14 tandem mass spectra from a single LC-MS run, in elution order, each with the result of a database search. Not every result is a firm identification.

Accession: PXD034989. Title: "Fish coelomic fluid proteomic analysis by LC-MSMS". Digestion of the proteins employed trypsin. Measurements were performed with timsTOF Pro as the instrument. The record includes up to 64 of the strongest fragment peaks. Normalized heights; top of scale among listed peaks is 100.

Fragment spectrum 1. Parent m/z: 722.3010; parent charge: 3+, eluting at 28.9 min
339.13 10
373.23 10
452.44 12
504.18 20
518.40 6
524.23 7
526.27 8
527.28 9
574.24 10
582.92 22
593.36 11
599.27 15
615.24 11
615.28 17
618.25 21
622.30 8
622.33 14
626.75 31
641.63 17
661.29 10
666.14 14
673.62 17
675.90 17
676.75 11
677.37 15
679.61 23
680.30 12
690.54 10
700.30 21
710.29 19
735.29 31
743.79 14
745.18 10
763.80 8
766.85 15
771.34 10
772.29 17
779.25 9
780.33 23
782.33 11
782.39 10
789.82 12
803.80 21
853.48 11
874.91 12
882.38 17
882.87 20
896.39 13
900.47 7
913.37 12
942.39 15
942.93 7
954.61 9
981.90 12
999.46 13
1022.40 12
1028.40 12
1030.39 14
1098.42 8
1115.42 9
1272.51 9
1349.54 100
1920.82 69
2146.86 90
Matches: {"EDGTIYHPHSDMC[+57.0215]VTSC[+57.0215]R": 0.99}
Fragment ions: 622.30 (y5+), 626.75 (y10++), 661.29 (b6-H2O+), 735.29 (y12-NH3++), 772.29 (b13++), 782.33 (y6+), 913.37 (y7+), 1028.40 (y8+), 1115.42 (y9+), 1349.54 (y11+), 1920.82 (y16+)

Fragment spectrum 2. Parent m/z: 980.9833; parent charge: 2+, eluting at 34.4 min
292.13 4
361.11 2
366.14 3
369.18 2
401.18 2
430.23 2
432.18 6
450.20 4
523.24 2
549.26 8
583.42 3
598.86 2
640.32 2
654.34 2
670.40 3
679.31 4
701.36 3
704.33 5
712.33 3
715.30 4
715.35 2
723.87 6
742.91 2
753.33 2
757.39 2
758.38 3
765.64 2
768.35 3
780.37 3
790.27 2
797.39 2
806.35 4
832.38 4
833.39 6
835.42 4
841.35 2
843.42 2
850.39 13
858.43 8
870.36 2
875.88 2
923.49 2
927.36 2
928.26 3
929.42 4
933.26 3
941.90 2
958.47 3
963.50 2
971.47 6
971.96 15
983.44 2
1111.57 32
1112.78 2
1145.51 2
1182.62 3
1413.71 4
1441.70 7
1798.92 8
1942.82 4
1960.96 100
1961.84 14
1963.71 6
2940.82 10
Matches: {"YQSAVETAPGVTGPEQQAK": 0.90}
Fragment ions: 292.13 (b2+), 432.18 (b4-H2O+), 450.20 (b4+), 549.26 (b5+), 757.39 (y7+), 832.38 (b8-H2O+), 835.42 (y17++), 850.39 (b8+), 858.43 (y8+), 929.42 (b9-H2O+), 971.96 (precursor-H2O++), 1111.57 (y11+), 1182.62 (y12+), 1960.96 (precursor+)

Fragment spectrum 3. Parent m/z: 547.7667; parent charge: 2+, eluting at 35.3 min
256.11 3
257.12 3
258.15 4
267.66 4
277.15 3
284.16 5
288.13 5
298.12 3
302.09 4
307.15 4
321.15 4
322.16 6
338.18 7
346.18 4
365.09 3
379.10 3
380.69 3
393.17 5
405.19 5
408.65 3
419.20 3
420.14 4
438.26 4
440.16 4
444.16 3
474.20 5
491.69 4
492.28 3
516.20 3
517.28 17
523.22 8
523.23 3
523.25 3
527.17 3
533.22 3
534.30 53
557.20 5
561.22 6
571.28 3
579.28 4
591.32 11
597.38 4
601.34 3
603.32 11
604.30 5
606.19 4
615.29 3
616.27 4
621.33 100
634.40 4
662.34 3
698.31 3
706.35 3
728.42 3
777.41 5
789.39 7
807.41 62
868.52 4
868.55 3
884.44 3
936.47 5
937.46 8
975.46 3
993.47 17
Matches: {"TGEWSPVYR": 0.99}
Fragment ions: 267.66 (y4++), 284.16 (int. SPV), 321.15 (y2-NH3+), 338.18 (y2+), 474.20 (b4+), 517.28 (y4-NH3+), 534.30 (y4+), 561.22 (b5+), 603.32 (y5-H2O+), 604.30 (y5-NH3+), 621.33 (y5+), 789.39 (y6-H2O+), 807.41 (y6+), 936.47 (y7+), 975.46 (y8-H2O+), 993.47 (y8+)

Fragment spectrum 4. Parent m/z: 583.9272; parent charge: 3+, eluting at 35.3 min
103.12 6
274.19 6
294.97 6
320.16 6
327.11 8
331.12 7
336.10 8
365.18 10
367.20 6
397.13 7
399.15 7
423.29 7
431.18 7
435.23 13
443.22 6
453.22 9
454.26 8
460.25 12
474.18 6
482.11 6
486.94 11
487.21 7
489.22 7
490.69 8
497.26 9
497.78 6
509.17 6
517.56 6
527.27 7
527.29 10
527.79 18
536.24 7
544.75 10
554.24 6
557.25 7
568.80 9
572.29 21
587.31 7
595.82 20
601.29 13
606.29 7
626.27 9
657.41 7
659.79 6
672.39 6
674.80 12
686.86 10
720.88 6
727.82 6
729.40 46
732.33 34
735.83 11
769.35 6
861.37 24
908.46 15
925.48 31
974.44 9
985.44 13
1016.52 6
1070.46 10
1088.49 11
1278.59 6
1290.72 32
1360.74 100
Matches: {"TNDAM[+15.9949]INIEC[+57.0215]HYPR": 0.99}
Fragment ions: 331.12 (b3+), 431.18 (y6++), 435.23 (y3+), 536.24 (y8-NH3++), 544.75 (y8++), 572.29 (y4+), 601.29 (y9++), 674.80 (y10++), 732.33 (y5+), 861.37 (y6+), 974.44 (y7+), 1070.46 (y8-H2O+), 1088.49 (y8+)

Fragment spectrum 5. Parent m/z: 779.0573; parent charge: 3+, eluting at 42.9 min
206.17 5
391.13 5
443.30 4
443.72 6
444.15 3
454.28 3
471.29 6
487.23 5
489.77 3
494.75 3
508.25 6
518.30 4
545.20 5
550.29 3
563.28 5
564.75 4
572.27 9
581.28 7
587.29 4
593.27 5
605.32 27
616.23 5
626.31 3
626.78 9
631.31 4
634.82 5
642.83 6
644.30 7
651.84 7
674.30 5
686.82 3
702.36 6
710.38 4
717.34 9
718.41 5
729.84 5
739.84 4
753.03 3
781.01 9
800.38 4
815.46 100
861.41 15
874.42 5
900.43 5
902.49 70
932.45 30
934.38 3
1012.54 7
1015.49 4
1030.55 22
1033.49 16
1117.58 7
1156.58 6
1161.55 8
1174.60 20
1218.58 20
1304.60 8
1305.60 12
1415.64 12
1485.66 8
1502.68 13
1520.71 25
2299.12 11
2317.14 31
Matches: {"KVGSVTC[+57.0215]EATQGSQSPLSETLR": 0.99}
Fragment ions: 391.13 (int. TC[+57.0215]E), 471.29 (b5+), 508.25 (b10-H2O++), 518.30 (y4+), 550.29 (y10-H2O++), 572.27 (b11-H2O++), 581.28 (b11++), 605.32 (y5+), 642.83 (y12-H2O++), 644.30 (b13-H2O++), 651.84 (y12++), 702.36 (y13++), 717.34 (b14++), 718.41 (y6+), 800.38 (b16-H2O++), 815.46 (y7+), 861.41 (b8+), 900.43 (b18-H2O++), 902.49 (y8+), 932.45 (b9+), 1012.54 (y9-H2O+), 1015.49 (b10-H2O+), 1030.55 (y9+), 1033.49 (b10+), 1117.58 (y10+), 1156.58 (y11-H2O+), 1161.55 (b11+), 1174.60 (y11+), 1218.58 (b12+), 1305.60 (b13+), 1415.64 (b14-H2O+), 1502.68 (b15-H2O+), 1520.71 (b15+)

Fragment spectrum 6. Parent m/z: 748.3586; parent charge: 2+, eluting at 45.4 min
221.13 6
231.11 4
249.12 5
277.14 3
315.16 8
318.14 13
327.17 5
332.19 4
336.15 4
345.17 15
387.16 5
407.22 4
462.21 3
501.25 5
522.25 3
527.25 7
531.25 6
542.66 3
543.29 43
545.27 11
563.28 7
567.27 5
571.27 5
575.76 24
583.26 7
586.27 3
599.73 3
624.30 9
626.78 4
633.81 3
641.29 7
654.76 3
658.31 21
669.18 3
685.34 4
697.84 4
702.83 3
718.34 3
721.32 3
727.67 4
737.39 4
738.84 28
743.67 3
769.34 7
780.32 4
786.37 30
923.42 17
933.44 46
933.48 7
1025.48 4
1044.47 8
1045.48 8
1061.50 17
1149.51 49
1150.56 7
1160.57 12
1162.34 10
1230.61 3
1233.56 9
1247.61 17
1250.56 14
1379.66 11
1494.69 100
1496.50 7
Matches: {"TFSVQFQDPNGQK": 0.99}
Fragment ions: 221.13 (a2+), 231.11 (b2-H2O+), 249.12 (b2+), 315.16 (y3-NH3+), 318.14 (b3-H2O+), 332.19 (y3+), 336.15 (b3+), 522.25 (y9-H2O++), 531.25 (y9++), 543.29 (y5+), 545.27 (b5-H2O+), 563.28 (b5+), 624.30 (y11++), 641.29 (y6-NH3+), 658.31 (y6+), 697.84 (y12++), 769.34 (y7-NH3+), 786.37 (y7+), 933.44 (y8+), 1044.47 (y9-NH3+), 1045.48 (y9-NH3+ isotope), 1061.50 (y9+), 1160.57 (y10+), 1247.61 (y11+)

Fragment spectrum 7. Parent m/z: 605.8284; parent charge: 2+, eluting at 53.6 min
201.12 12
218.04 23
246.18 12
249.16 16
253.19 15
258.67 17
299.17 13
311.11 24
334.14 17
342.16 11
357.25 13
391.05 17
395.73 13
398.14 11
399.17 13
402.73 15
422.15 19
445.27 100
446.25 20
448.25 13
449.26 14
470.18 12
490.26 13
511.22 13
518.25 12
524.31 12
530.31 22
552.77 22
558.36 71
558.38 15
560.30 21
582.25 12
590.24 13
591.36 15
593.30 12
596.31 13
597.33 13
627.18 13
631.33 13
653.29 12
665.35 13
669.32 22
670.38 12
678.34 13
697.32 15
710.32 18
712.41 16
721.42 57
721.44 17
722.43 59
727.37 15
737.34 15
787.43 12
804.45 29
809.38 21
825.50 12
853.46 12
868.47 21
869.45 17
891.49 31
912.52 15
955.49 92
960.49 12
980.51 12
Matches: {"AALSM[+15.9949]YIAQVK": 0.99}
Fragment ions: 246.18 (y2+), 299.17 (int. AQV), 398.14 (int. SM[+15.9949]Y), 445.27 (y4+), 511.22 (int. LSM[+15.9949]Y), 558.36 (y5+), 653.29 (b6+), 721.42 (y6+), 804.45 (y7-CH4SO+), 868.47 (y7+), 891.49 (y8-CH4SO+), 955.49 (y8+)

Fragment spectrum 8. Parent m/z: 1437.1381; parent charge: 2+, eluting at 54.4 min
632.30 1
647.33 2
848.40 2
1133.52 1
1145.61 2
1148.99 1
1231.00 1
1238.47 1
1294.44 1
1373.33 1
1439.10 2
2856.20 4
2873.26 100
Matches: {"TVEVFAQYQGSPC[+57.0215]SGEASQSQEC[+57.0215]VPK": 0.60, "anything else": 0.40}
Fragment ions: 632.30 (y5+), 647.33 (b6+), 1133.52 (y10+), 2873.26 (precursor+)

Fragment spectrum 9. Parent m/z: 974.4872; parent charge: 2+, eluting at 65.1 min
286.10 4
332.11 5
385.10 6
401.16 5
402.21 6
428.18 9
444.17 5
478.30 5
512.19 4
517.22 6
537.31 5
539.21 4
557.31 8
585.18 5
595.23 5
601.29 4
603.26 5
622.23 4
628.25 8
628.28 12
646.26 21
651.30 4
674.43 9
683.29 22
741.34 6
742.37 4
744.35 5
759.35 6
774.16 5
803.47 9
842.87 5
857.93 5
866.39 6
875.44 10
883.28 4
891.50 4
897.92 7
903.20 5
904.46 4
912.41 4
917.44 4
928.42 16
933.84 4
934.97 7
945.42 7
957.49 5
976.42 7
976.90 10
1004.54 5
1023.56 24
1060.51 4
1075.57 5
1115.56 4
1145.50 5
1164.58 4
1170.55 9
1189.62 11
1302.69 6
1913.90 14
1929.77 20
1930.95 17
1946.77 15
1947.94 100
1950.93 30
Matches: {"EASASEALNANSEPVFAIK": 0.90}
Fragment ions: 428.18 (b5-H2O+), 478.30 (y4+), 628.25 (b7-H2O+), 646.26 (b7+), 674.43 (y6+), 741.34 (b8-H2O+), 759.35 (b8+), 803.47 (y7+), 1004.54 (y9+), 1075.57 (y10+), 1145.50 (b12+), 1189.62 (y11+), 1302.69 (y12+)

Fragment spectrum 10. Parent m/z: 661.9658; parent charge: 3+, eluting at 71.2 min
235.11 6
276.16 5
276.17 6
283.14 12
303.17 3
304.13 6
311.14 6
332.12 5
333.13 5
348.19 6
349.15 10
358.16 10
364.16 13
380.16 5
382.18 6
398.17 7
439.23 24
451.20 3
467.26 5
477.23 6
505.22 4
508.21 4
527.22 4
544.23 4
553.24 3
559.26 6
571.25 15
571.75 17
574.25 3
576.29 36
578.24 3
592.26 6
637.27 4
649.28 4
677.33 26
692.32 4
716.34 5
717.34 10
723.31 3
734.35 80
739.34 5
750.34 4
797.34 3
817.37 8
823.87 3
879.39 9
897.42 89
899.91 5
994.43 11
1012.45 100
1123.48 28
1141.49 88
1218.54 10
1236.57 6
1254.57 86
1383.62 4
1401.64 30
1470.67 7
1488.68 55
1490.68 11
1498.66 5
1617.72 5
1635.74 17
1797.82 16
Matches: {"GQYFSFLEDYGTHYTR": 0.99}
Fragment ions: 235.11 (int. FS), 276.17 (y2+), 283.14 (int. YF-CO), 311.14 (int. YF), 332.12 (b3-NH3+), 348.19 (int. SFL), 349.15 (b3+), 358.16 (int. LED), 364.16 (int. FSF-H2O), 380.16 (int. YFS-H2O), 382.18 (int. FSF), 398.17 (int. YFS), 439.23 (y3+), 505.22 (int. FLED), 559.26 (y4-NH3+), 571.25 (y9++), 571.75 (y9++ isotope), 576.29 (y4+), 677.33 (y5+), 692.32 (y11-H2O++), 716.34 (y6-H2O+), 734.35 (y6+), 897.42 (y7+), 899.91 (y14++), 994.43 (y8-H2O+), 1012.45 (y8+), 1123.48 (y9-H2O+), 1141.49 (y9+), 1236.57 (y10-H2O+), 1254.57 (y10+), 1383.62 (y11-H2O+), 1401.64 (y11+), 1470.67 (y12-H2O+), 1488.68 (y12+), 1617.72 (y13-H2O+), 1635.74 (y13+)

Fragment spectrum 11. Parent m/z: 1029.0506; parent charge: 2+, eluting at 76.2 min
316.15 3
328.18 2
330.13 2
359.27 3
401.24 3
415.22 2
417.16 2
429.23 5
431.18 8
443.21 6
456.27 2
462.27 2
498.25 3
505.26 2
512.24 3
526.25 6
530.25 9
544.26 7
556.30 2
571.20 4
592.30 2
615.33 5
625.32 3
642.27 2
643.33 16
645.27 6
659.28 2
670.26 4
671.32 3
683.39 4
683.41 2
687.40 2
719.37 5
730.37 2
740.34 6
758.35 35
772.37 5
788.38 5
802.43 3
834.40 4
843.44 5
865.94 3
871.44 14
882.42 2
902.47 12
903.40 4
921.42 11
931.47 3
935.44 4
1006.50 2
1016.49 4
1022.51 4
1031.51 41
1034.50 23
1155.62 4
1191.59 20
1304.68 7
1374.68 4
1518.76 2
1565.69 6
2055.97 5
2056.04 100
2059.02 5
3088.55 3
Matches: {"ITLQQVTELEPGNTAPAFK": 0.90}
Fragment ions: 456.27 (b4+), 462.27 (y4+), 683.41 (b6+), 902.47 (y9+), 1031.51 (y10+), 1155.62 (b10+), 1374.68 (y13+)

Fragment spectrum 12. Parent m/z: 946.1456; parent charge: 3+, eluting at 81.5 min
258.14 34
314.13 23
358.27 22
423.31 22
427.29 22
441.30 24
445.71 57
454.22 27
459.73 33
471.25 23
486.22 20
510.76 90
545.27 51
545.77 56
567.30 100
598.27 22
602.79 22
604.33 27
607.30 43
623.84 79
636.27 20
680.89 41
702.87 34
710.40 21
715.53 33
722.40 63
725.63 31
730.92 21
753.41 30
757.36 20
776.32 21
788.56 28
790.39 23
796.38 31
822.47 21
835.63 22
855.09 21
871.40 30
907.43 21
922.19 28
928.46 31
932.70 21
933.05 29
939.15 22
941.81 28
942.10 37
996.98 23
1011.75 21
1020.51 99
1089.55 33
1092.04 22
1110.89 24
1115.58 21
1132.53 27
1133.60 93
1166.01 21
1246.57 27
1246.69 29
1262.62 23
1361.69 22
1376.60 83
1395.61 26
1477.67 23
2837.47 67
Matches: {"HPQEGSASLLILLTDGDPTTGETNLEK": 0.90}
Fragment ions: 258.14 (y2-H2O+), 314.13 (int. DPT), 427.29 (int. SLLI), 441.30 (int. ILLT), 445.71 (b9-NH3++), 454.22 (b9++), 486.22 (int. PTTGE), 510.76 (b10++), 545.27 (y10++), 545.77 (y10++ isotope), 567.30 (b11++), 602.79 (y11++), 604.33 (y5+), 623.84 (b12++), 636.27 (b6+), 722.40 (b14-NH3++), 730.92 (b14++), 776.32 (b8-H2O+), 790.39 (y7+), 907.43 (b9+), 1020.51 (b10+), 1089.55 (y10+), 1115.58 (b11-H2O+), 1133.60 (b11+), 1246.69 (b12+), 1376.60 (y13+), 1477.67 (y14+)

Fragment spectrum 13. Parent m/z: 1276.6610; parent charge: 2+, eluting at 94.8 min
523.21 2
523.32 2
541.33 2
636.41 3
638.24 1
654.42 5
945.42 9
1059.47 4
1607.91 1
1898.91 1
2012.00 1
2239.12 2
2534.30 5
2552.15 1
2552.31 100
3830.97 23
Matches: {"ISIGGLLPDSGVTLGLNPPLDGC[+57.0215]MR": 0.90}
Fragment ions: 523.21 (y4+), 523.32 (b6-H2O+), 541.33 (b6+), 636.41 (b7-H2O+), 638.24 (y5+), 654.42 (b7+), 945.42 (y8+), 1059.47 (y9+), 1607.91 (b17+), 1898.91 (y18+), 2012.00 (y19+), 2239.12 (y22+), 2552.31 (precursor+)

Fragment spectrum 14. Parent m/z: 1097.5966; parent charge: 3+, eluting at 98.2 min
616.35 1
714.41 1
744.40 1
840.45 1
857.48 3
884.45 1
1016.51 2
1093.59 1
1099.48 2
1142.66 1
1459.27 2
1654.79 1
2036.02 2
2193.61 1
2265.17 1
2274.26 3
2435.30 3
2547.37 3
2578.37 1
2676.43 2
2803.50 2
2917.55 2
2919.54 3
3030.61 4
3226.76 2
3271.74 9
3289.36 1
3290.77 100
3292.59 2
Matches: {"FLLNQQIC[+57.0215]PAM[+15.9949]NHAGLVLINSLLETIPVR": 0.90}
Fragment ions: 616.35 (b5+), 714.41 (y6+), 744.40 (b6+), 840.45 (b7-NH3+), 857.48 (b7+), 1459.27 (y26++), 1654.79 (b14+), 2274.26 (y21+), 2547.37 (y23+), 2803.50 (y25+), 2917.55 (y26+), 3030.61 (y27+), 3290.77 (precursor+)